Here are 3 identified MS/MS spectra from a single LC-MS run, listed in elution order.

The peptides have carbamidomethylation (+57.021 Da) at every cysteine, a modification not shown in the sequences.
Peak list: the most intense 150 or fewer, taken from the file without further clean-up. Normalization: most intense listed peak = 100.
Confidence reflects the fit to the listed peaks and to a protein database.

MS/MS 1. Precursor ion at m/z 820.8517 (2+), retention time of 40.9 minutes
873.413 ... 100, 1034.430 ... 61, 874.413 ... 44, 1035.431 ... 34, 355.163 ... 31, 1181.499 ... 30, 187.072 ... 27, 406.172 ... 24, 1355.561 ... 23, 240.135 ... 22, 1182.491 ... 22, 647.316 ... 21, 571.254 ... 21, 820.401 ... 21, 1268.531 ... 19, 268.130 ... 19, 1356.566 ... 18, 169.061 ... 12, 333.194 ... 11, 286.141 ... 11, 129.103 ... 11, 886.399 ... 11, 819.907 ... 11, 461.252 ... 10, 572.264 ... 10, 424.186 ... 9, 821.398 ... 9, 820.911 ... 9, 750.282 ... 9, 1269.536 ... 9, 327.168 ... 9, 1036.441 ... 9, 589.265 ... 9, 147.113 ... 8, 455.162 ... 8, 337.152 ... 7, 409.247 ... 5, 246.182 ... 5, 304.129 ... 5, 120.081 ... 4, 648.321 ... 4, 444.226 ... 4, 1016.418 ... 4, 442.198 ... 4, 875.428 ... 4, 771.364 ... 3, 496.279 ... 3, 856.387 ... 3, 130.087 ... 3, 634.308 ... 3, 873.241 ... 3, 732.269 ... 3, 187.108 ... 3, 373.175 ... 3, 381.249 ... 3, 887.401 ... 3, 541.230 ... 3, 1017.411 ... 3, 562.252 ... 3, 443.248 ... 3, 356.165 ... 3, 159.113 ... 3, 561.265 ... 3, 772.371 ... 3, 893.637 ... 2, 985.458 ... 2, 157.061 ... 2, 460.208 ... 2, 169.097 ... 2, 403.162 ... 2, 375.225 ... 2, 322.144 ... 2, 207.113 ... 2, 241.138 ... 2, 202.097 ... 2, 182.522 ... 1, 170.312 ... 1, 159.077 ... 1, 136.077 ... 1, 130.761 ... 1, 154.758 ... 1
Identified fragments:
mz,ion
1034.43,y8
1035.43,y8 M+1
355.16,b4-H2O
1181.50,y9
187.07,b2
1355.56,y11
1268.53,y10
268.13,b3-H2O
1356.57,y11 M+1
169.06,b2-H2O
333.19,y2
286.14,b3
129.10,y1-H2O
1269.54,y10 M+1
1036.44,y8 M+2
589.27,b6-H2O
147.11,y1
304.13,SSF-H2O internal
120.08,immonium F
444.23,y3-H2O
1016.42,y8-H2O
442.20,b5-H2O
856.39,y7-H2O
130.09,y1-NH3
187.11,VS internal
373.18,b4
356.17,b4-H2O M+1
159.11,VS-CO internal
460.21,b5
169.10,VS-H2O internal
322.14,SSF internal
159.08,a2
Best candidate: EGVSSFCPEGEQ[Deamidated]WK 99%
Matched intensity: 46%; Cleavages seen: 7 of 13

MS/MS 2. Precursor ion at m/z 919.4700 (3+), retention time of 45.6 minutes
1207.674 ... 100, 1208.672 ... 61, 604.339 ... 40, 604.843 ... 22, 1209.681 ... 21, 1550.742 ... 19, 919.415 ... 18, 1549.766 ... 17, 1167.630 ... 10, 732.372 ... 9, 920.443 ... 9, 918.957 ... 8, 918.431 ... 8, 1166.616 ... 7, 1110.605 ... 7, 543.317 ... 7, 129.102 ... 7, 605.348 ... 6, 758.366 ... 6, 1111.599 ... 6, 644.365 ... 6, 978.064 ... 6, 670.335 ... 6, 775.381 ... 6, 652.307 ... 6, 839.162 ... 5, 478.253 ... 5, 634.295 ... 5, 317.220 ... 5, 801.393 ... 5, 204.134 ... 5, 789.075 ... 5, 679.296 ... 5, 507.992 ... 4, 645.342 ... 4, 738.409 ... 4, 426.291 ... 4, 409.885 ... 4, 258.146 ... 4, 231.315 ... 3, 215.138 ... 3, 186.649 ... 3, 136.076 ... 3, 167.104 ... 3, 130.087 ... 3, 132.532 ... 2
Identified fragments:
mz,ion
1207.67,y12
1208.67,y12 M+1
604.34,y12++
604.84,y12++ M+1
1209.68,y12 M+2
1549.77,b16
732.37,b7
543.32,y5
129.10,y1-H2O
605.35,y12++ M+2
644.37,y6
775.38,b16++
317.22,y3
801.39,b8-H2O
204.13,y2
258.15,SGL internal
130.09,y1-NH3
Best candidate: SRSSSLNSTDSGSGLLPPGLQATPELGK 90%
Matched intensity: 64%; Cleavages seen: 6 of 27

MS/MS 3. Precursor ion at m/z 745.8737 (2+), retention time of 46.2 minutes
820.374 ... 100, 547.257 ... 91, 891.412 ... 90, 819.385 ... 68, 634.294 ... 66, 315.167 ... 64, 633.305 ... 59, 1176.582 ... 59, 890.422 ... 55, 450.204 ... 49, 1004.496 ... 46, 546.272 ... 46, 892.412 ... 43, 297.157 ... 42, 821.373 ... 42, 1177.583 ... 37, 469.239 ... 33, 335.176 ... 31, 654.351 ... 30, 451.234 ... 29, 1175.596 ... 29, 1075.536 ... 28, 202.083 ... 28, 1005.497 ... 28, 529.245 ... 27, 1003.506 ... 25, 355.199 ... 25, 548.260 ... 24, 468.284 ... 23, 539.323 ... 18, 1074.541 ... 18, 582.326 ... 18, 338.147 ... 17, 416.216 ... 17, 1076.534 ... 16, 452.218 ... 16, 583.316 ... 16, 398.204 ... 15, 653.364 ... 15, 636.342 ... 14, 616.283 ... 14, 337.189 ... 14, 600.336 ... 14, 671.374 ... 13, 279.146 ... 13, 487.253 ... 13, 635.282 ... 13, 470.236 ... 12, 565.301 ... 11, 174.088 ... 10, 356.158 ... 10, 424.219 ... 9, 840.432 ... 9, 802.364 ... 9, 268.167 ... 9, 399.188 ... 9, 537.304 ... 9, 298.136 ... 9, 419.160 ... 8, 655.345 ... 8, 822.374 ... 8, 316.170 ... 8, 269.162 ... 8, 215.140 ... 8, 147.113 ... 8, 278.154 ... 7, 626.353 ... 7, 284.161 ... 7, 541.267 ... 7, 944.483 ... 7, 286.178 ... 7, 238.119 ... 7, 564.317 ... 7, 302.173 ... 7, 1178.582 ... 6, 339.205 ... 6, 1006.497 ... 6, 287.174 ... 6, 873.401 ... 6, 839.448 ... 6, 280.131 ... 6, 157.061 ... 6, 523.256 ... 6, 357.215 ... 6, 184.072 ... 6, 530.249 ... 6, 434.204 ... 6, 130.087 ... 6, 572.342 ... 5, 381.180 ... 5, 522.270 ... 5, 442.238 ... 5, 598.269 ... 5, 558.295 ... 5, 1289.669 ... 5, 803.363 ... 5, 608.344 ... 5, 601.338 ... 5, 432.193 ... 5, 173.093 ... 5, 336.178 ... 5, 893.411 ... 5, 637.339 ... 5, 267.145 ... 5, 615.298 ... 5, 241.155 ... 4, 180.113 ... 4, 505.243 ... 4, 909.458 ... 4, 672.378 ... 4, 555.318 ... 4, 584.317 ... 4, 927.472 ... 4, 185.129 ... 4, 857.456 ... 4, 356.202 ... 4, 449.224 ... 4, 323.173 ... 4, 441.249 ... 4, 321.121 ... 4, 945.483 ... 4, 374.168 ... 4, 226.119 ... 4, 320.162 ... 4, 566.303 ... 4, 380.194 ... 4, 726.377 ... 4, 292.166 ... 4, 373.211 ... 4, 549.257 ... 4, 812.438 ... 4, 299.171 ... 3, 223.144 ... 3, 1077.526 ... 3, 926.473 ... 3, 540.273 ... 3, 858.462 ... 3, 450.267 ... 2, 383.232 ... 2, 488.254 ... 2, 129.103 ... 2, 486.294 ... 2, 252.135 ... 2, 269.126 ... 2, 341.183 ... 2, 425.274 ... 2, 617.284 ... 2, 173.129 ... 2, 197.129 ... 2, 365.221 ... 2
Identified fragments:
mz,ion
820.37,y7
547.26,y5
891.41,y8
634.29,y6
315.17,b3
1176.58,y11
450.20,y4
1004.50,y9
892.41,y8 M+1
297.16,b3-H2O
821.37,y7 M+1
1177.58,y11 M+1
469.24,b5-H2O
335.18,y3
654.35,b7-NH3
1075.54,y10
202.08,b2
1005.50,y9 M+1
548.26,y5 M+1
582.33,b6-H2O
416.22,b4
1076.53,y10 M+1
583.32,b6-NH3
398.20,b4-H2O
653.36,b7-H2O
616.28,y6-H2O
600.34,b6
671.37,b7
487.25,b5
174.09,a2
840.43,b8-NH3
802.36,y7-H2O
268.17,ITA-H2O internal
399.19,b4-NH3
822.37,y7 M+2
316.17,b3 M+1
215.14,IT internal
147.11,y1
278.15,y2
284.16,SIT-H2O internal
944.48,b9
286.18,ITA internal
302.17,SIT internal
1178.58,y11 M+2
1006.50,y9 M+2
287.17,a3
873.40,y8-H2O
839.45,b8-H2O
357.22,TALA internal
184.07,b2-H2O
130.09,y1-NH3
572.34,a6
1289.67,y12
803.36,y7-H2O M+1
601.34,b6 M+1
432.19,y4-H2O
173.09,TA internal
336.18,y3 M+1
893.41,y8 M+2
672.38,b7 M+1
584.32,b6-NH3 M+1
185.13,AL internal
857.46,b8
945.48,b9 M+1
373.21,SITA internal
926.47,b9-H2O
858.46,b8 M+1
488.25,b5 M+1
129.10,y1-H2O
617.28,y6-H2O M+1
197.13,IT-H2O internal
Best candidate: NSITALAWSPN[Deamidated]GMK 90%; else NSITALAWSPNGMK with an M+1 precursor 10%
Matched intensity: 62%; Cleavages seen: 12 of 13

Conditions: The origin of the sample is Homo sapiens. Digestion protease: trypsin. The peptide ions were fragmented by HCD.